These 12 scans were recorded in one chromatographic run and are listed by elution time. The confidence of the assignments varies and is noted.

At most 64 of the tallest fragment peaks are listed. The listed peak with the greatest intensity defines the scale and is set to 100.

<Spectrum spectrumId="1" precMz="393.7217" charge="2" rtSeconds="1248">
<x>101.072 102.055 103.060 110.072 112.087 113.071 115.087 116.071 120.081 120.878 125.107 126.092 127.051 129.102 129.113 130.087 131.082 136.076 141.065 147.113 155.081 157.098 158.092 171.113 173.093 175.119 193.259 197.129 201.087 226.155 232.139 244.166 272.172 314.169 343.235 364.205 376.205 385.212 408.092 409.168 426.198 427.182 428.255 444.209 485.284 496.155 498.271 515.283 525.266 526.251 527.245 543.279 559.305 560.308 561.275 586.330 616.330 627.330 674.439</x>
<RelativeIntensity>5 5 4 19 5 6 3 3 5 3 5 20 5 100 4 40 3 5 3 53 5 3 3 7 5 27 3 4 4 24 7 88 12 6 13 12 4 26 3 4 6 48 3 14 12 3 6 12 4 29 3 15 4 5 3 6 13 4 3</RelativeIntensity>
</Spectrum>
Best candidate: (+42.01)-KGTDVPK
Chance of being right: 90%
Formula: C34H59N9O12
Calculated monoisotopic mass: 785.4283 Da
Mass error: +0.7 ppm
Explained intensity: 67%
Interpreted peaks:
129.10 → y1-H2O
130.09 → y1-NH3
147.11 → y1
171.11 → b1
197.13 → internal VP
226.16 → y2-H2O
244.17 → y2
343.24 → y3
385.21 → prec-NH3++
426.20 → b4-H2O
427.18 → b4-NH3
444.21 → b4
515.28 → a5
525.27 → b5-H2O
526.25 → b5-NH3
543.28 → b5
559.31 → y5
616.33 → y6

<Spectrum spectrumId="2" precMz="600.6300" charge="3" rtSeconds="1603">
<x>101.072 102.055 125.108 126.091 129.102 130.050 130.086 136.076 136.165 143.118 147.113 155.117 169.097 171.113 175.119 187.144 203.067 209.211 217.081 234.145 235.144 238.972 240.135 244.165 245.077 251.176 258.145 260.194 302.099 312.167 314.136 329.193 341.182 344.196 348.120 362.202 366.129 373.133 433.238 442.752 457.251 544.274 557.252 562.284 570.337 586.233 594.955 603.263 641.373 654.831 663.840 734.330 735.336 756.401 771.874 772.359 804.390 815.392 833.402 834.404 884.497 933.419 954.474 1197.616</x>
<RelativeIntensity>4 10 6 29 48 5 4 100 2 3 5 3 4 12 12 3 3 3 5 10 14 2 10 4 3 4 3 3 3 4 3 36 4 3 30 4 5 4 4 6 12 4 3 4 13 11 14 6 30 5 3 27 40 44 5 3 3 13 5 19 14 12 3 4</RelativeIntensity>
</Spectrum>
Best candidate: (+42.01)-KSTDEPSEKDALQPGR
Chance of being right: 85%
Formula: C74H122N22O30
Calculated monoisotopic mass: 1798.8697 Da
Mass error: -0.9 ppm
Explained intensity: 39%
Interpreted peaks:
101.07 → immonium Q
102.06 → immonium E
143.12 → a1
171.11 → b1
175.12 → y1
240.14 → b2-H2O
258.15 → b2
312.17 → y3-NH3
314.14 → internal EPS
329.19 → y3
341.18 → b3-H2O
442.75 → y8++
457.25 → y4
570.34 → y5
586.23 → b5-NH3
594.96 → prec-NH3+++
603.26 → b5
641.37 → y6
654.83 → y12-H2O++
663.84 → y12++
756.40 → y7
771.87 → y14++
804.39 → b15-H2O++
815.39 → y15++
884.50 → y8
1197.62 → y11

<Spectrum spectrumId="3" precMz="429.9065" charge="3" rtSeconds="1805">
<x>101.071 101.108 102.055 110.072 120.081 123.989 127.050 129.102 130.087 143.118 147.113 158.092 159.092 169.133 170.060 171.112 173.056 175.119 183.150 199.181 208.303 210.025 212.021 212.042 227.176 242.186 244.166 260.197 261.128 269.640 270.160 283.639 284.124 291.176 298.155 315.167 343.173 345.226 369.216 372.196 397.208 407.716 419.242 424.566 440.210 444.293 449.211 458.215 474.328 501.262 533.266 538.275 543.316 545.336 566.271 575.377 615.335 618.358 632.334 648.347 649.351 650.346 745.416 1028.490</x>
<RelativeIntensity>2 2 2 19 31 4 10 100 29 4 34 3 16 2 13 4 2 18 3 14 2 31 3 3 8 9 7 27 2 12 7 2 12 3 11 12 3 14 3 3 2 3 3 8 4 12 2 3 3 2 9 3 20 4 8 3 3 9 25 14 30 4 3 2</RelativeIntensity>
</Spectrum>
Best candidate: (+57.02)-DKQHFTTLIK
Chance of being right: 50%
Close rivals: D(+57.02)KQHFTTLIK [25%]; DKQH(+57.02)FTTLIK [10%]
The peaks do not settle the modification site.
Interpreted peaks (top candidate):
101.07 → immonium Q
101.11 → immonium K
110.07 → immonium H
120.08 → immonium F
129.10 → y1-H2O
130.09 → y1-NH3
147.11 → y1
173.06 → b1
242.19 → y2-H2O
260.20 → y2
283.64 → b4++
284.12 → b2-NH3
449.21 → b7-H2O++
458.22 → b7++
474.33 → y4
538.28 → a4
566.27 → b4
575.38 → y5

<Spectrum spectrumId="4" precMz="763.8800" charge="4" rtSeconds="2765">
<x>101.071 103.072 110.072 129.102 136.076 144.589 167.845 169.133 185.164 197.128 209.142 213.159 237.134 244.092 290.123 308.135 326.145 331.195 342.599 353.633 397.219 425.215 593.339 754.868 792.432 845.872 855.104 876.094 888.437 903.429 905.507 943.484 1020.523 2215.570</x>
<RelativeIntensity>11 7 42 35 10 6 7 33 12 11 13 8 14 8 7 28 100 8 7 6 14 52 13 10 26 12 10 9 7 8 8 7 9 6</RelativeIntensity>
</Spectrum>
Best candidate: STHVPVGEDQVQHM(+15.99)ELVQDLAQGFNKK selected as M+2
Chance of being right: 50%
Interpreted peaks:
101.07 → immonium Q
110.07 → immonium H
129.10 → y1-H2O
169.13 → internal VP-CO
185.16 → internal LV-CO
197.13 → internal VP
213.16 → internal LV
237.13 → internal HV
244.09 → internal DQ
308.14 → b3-H2O
326.15 → b3
397.22 → a4
425.22 → b4
593.34 → y5
792.43 → y7
845.87 → b15++
876.09 → y23+++
905.51 → y8
1020.52 → y9

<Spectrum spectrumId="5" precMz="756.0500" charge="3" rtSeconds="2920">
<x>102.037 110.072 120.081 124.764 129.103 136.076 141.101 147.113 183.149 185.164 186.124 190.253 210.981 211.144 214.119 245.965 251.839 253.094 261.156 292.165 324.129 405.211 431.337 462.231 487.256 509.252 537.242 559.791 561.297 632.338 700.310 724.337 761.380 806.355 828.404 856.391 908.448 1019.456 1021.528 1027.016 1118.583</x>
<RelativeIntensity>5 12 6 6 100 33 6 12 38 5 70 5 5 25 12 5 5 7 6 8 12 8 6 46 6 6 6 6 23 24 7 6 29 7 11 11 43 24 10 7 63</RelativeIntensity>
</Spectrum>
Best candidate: NVADHYGVYKPLFEAVGGSGGK selected as M+1
Chance of being right: 99%
Formula: C103H153N27O31
Calculated monoisotopic mass: 2264.1226 Da
Explained intensity: 90%
Interpreted peaks:
110.07 → immonium H
120.08 → immonium F
129.10 → y1-H2O
136.08 → immonium Y
147.11 → y1
183.15 → internal PL-CO
186.12 → a2
211.14 → internal PL
214.12 → b2
253.09 → internal DH
261.16 → y3
292.17 → internal YK
324.13 → internal ADH
405.21 → y5
462.23 → y6
487.26 → internal PLFE
537.24 → b5
559.79 → y12++
561.30 → y7
632.34 → y8
700.31 → b6
761.38 → y9
828.40 → a8
856.39 → b8
908.45 → y10
1019.46 → b9
1021.53 → y11
1118.58 → y12

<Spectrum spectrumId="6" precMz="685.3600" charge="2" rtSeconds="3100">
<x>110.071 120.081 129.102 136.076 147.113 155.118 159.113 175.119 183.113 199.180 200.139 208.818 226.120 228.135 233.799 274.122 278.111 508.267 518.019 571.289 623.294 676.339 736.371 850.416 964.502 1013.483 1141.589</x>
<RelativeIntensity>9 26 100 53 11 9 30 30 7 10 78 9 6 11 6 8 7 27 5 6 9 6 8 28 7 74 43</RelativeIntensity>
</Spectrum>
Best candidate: NIKYNLDFWR selected as M+1
Chance of being right: 99%
Formula: C65H93N17O16
Calculated monoisotopic mass: 1367.6986 Da
Explained intensity: 64%
Interpreted peaks:
120.08 → immonium F
136.08 → immonium Y
175.12 → y1
200.14 → a2
228.14 → b2
508.27 → y3
571.29 → y8++
623.29 → y4
676.34 → prec-NH3++
736.37 → y5
850.42 → y6
1013.48 → y7
1141.59 → y8

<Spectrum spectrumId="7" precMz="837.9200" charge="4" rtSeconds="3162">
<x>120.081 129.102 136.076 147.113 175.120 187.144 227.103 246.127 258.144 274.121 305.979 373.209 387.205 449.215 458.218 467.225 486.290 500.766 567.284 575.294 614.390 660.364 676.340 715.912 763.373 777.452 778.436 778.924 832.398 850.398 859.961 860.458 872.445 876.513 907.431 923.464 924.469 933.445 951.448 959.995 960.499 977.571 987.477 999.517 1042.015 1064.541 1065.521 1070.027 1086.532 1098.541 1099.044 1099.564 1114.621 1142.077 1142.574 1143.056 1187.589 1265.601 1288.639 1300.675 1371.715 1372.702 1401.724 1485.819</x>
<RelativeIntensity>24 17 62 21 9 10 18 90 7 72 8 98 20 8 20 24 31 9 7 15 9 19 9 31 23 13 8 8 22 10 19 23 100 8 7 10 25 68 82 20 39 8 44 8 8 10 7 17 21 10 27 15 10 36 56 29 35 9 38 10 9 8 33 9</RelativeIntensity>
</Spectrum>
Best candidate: GDRVFTSSTISGGYAEYALAADHTVYKLPEK selected as M+2
Chance of being right: 99%
Formula: C150H228N38O49
Calculated monoisotopic mass: 3345.6517 Da
Explained intensity: 57%
Interpreted peaks:
120.08 → immonium F
129.10 → y1-H2O
136.08 → immonium Y
147.11 → y1
227.10 → internal PE
258.14 → y2-H2O
373.21 → y3
467.23 → b9-H2O++
486.29 → y4
567.28 → b11-H2O++
575.29 → b5
614.39 → y5
676.34 → b6
763.37 → b7
777.45 → y6
778.44 → y14++
832.40 → b8-H2O
850.40 → b8
859.96 → y15++
860.46 → y15++ isotope
876.51 → y7
924.47 → y16++
933.45 → b9-H2O
951.45 → b9
960.00 → y17++
960.50 → y17++ isotope
977.57 → y8
1064.54 → b10
1070.03 → y19++
1098.54 → y20++
1099.04 → y20++ isotope
1114.62 → y9
1142.08 → y21++
1142.57 → y21++ isotope
1265.60 → b13
1300.68 → y11
1371.72 → y12

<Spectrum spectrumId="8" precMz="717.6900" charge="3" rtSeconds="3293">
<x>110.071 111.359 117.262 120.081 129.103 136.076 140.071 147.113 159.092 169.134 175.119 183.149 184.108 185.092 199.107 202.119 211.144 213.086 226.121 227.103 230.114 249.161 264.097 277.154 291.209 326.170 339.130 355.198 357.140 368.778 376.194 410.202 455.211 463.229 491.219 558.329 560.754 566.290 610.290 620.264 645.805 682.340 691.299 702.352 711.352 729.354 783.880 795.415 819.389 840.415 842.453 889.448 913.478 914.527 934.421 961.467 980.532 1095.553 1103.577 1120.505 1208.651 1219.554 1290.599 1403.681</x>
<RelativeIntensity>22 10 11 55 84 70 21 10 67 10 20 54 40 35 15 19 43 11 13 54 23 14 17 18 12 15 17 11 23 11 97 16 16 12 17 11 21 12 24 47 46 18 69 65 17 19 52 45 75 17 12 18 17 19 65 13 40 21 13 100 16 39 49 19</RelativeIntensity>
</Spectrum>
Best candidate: QTSGPLYLAVWDKAEDSGGR selected as M+1
Chance of being right: 99%
Formula: C94H144N26O32
Calculated monoisotopic mass: 2149.0440 Da
Explained intensity: 65%
Interpreted peaks:
136.08 → immonium Y
159.09 → immonium W
175.12 → y1
183.15 → internal PL-CO
202.12 → a2
211.14 → internal PL
213.09 → b2-NH3
230.11 → b2
249.16 → internal LY-CO
277.15 → internal LY
355.20 → internal SGPL
357.14 → b4-NH3
376.19 → y4
410.20 → y8++
491.22 → y5
558.33 → internal PLYLA
560.75 → y10++
566.29 → b6-H2O
610.29 → y11++
620.26 → y6
645.81 → y12++
691.30 → y7
702.35 → y13++
711.35 → prec-H2O+++
729.35 → b7-H2O
783.88 → y14++
819.39 → y8
840.42 → y15++
842.45 → b8-H2O
913.48 → b9-H2O
934.42 → y9
1120.51 → y10
1219.55 → y11
1290.60 → y12
1403.68 → y13

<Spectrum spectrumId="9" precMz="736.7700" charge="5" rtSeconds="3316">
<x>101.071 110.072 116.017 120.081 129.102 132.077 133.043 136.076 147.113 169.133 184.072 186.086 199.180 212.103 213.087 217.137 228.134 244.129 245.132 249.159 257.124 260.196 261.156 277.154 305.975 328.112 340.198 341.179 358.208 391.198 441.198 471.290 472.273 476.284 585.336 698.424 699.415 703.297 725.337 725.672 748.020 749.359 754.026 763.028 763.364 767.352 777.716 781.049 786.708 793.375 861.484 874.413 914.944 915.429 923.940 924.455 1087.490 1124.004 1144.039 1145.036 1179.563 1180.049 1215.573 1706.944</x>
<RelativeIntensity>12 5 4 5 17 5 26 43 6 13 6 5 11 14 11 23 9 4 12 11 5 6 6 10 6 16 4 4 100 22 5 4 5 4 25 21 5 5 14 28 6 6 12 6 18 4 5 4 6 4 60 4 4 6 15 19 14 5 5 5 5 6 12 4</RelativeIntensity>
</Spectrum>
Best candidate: IMQQMSDHRYDKLTVPDDIAANC(+57.02)IYLNIPNK selected as M+3
Chance of being right: 90%
Close rivals: IMQQMSDHRYDKLTVPDDIAAN(+0.98)C(+57.02)IYLNIPNK selected as M+2 [5%]
Either deamidation, or the instrument picked a heavier isotope.
Formula: C159H254N44O50S3
Calculated monoisotopic mass: 3675.7848 Da
Explained intensity: 80%
Interpreted peaks (top candidate):
101.07 → immonium Q
110.07 → immonium H
129.10 → y1-H2O
133.04 → immonium C(cam)
136.08 → immonium Y
147.11 → y1
186.09 → internal AN
212.10 → internal PN
213.09 → internal PD
217.14 → a2
228.13 → internal LN
244.13 → y2-NH3
245.13 → b2
249.16 → internal IY-CO
257.12 → internal QQ
261.16 → y2
277.15 → internal IY
328.11 → internal PDD
340.20 → y3-H2O
341.18 → y3-NH3
358.21 → y3
391.20 → internal YLN
441.20 → internal PDDI
471.29 → y4
585.34 → y5
698.42 → y6
703.30 → b11++
725.34 → b18+++
725.67 → b18+++ isotope
763.03 → b19+++
763.36 → b19+++ isotope
767.35 → b12++
786.71 → b20+++
861.48 → y7
874.41 → b14++
914.94 → b15-H2O++
915.43 → b15-NH3++
923.94 → b15++
1087.49 → b18++
1144.04 → b19++
1179.56 → b20++

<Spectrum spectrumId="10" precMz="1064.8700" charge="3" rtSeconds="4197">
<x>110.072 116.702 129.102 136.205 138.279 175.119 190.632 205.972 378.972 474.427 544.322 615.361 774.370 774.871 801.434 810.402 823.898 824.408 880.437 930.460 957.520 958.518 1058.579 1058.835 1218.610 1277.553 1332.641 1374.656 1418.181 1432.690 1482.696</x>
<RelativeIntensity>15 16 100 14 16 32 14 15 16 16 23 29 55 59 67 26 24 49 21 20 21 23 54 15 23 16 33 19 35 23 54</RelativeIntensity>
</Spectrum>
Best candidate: KVESFEEVAREGADVIVNC(+57.02)TGVWAGALQR selected as M+2
Chance of being right: 75%
Close rivals: KVESFEEVAREGADVIVN(+0.98)C(+57.02)TGVWAGALQR selected as M+1 [15%]
Either deamidation, or the instrument picked a heavier isotope.
Interpreted peaks (top candidate):
175.12 → y1
544.32 → y5
615.36 → y6
774.37 → b14++
774.87 → b14++ isotope
801.43 → y7
823.90 → b15++
880.44 → b16++
930.46 → b8-H2O
957.52 → y9
958.52 → y9 isotope
1058.58 → y10
1218.61 → y11
1332.64 → y12
1432.69 → b13

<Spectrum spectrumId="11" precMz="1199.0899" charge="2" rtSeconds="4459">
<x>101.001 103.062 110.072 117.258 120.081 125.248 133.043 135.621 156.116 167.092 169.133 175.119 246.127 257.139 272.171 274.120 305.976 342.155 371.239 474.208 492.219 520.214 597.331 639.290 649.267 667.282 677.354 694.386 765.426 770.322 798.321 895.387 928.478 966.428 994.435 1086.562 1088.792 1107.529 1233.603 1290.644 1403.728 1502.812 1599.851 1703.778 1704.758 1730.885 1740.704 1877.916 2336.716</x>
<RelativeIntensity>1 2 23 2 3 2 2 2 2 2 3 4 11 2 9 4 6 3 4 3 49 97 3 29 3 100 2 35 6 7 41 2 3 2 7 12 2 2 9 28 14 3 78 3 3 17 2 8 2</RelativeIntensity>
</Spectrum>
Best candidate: LN(-17.03)DGHFMPVLGFGTYAPPEVPR
Chance of being right: 70%
Interpreted peaks:
110.07 → immonium H
120.08 → immonium F
175.12 → y1
272.17 → y2
342.16 → internal GHF
371.24 → y3
492.22 → a5
520.21 → b5
597.33 → y5
639.29 → a6
649.27 → b6-H2O
667.28 → b6
677.35 → y6-NH3
694.39 → y6
765.43 → y7
770.32 → a7
798.32 → b7
895.39 → b8
928.48 → y8
994.44 → b9
1086.56 → y10
1107.53 → b10
1290.64 → y12
1403.73 → y13
1502.81 → y14
1599.85 → y15
1703.78 → b16
1730.89 → y16

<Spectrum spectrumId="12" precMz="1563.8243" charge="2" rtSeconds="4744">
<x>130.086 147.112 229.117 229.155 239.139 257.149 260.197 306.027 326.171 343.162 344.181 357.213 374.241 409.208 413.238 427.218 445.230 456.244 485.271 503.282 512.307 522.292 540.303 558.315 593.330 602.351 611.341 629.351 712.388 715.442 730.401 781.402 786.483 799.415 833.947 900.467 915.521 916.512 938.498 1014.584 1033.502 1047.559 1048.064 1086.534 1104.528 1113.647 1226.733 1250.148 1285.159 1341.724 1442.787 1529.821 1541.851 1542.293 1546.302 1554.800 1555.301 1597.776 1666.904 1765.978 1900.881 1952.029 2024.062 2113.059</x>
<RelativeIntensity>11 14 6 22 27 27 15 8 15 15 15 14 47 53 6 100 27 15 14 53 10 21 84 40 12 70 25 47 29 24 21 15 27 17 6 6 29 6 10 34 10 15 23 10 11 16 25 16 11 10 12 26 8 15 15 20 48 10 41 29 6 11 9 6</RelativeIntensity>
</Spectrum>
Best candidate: (+42.01)-TLSTIATSTDAASVVHSTDLVVEAIVENLK
Chance of being right: 90%
Formula: C135H228N34O50
Calculated monoisotopic mass: 3125.6344 Da
Mass error: -0.1 ppm
Explained intensity: 86%
Interpreted peaks:
130.09 → y1-NH3
147.11 → y1
229.12 → internal DL
229.16 → a2
239.14 → b2-H2O
257.15 → b2
260.20 → y2
326.17 → b3-H2O
343.16 → internal VEN
344.18 → b3
357.21 → y3-NH3
374.24 → y3
413.24 → internal VEAI
427.22 → b4-H2O
445.23 → b4
456.24 → internal IVEN
485.27 → y4-H2O
503.28 → y4
540.30 → b5-H2O
558.32 → b5
602.35 → y5
611.34 → b6-H2O
629.35 → b6
712.39 → b7-H2O
715.44 → y6
730.40 → b7
786.48 → y7
799.42 → b16++
833.95 → y15++
900.47 → b9-H2O
915.52 → y8
1014.58 → y9
1033.50 → b10
1047.56 → y20++
1048.06 → y20++ isotope
1086.53 → b11-H2O
1104.53 → b11
1113.65 → y10
1226.73 → y11
1285.16 → y25++
1341.72 → y26++
1442.79 → y13
1529.82 → y14
1554.80 → prec-H2O++
1555.30 → prec-NH3++
1597.78 → b16
1666.90 → y15
1765.98 → y16
1900.88 → b19
2113.06 → b21

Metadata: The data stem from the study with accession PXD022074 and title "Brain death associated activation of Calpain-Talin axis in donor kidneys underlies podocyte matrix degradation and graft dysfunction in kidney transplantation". The origin of the sample is Homo sapiens. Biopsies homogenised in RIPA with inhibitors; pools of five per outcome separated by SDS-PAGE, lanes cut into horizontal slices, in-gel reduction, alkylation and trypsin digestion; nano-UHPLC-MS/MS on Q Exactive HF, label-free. Sample conditions: run type: fraction series; material: kidney cortex biopsy, pooled; fraction: gel slice 16. The digesting enzyme was trypsin. The instrument was Q Exactive HF.